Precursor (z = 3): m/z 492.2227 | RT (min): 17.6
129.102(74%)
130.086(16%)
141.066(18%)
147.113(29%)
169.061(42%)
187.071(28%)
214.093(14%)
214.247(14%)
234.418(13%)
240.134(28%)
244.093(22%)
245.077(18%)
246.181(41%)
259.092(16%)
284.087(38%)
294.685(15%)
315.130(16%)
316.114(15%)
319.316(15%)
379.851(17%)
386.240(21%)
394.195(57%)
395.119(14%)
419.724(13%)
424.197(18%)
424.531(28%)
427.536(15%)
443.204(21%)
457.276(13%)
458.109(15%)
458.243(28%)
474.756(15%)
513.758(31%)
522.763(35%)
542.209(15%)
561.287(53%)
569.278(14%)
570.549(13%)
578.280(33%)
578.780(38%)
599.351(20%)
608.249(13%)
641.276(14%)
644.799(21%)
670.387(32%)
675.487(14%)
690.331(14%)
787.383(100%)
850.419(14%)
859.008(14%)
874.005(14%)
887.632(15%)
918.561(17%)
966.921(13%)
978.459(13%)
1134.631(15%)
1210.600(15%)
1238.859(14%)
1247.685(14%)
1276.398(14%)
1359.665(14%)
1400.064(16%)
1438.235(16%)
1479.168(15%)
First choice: EGDEEKPEGEEVK
Chance of being right: 99%
Alternatives: -
Modified residues: none | Elemental formula: C60H95N15O28 | Monoisotopic mass: 1473.6471 Da | Explained intensity: 52% | Bond coverage: 8 of 12 | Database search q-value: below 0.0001 | From protein: Hyaluronan/mRNA-binding protein domain-containing protein (CHLRE_09g393358v5, A8J087) | Position in protein: 156-168 | Organism: Chlamydomonas reinhardtii | Order not shown by the fragments: E1-G2, D3-E4, G9-E11
Annotation: y7 at 787.383, y1-H2O at 129.102, y7 2+ at 394.195, y5 at 561.287, b2-H2O at 169.061, y2 at 246.181, y10-H2O 2+ M+1 at 578.780, b3-H2O at 284.087, y9 2+ at 522.763, y10-H2O 2+ at 578.280, y9-H2O 2+ at 513.758, y1 at 147.113, y8 2+ at 458.243, b2 at 187.071, y11 2+ at 644.799, internal DE at 245.077, internal EE at 259.092, y1-NH3 at 130.086, internal EGE at 316.114, b10-NH3 2+ at 542.209, internal PEGEEV at 641.276, y6 at 690.331
Looks chimeric with: DAGAAAAAPAAK, charge 2, m/z 492.76; its peaks: b3 at 244.093, b4 at 315.130, y4 at 386.240, y5 at 457.276, y7 at 599.351, y8 at 670.387

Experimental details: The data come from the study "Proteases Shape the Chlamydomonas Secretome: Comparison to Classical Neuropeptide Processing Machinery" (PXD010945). The analysed material came from Chlamydomonas reinhardtii. Conditions of this sample: material: soluble secretome of mating gametes; extract: SDS-PAGE gel slice, tryptic digest. The protease used was trypsin. The measurements were made on Orbitrap Fusion.